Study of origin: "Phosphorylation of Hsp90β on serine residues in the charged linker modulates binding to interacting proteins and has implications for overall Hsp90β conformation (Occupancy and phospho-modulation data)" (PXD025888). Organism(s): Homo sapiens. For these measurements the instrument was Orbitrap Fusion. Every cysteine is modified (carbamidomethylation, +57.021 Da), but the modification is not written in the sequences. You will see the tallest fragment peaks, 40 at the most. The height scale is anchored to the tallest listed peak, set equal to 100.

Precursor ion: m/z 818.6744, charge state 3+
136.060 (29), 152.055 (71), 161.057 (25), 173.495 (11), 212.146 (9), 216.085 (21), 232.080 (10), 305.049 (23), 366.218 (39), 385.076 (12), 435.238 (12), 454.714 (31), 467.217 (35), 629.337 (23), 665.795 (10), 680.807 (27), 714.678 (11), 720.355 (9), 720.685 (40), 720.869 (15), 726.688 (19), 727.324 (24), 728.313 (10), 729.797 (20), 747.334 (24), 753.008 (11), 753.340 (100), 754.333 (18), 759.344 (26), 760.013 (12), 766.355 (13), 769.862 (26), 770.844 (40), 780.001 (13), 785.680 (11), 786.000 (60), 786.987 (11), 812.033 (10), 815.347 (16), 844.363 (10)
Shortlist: no confident match
Observed mass: 2453.001 Da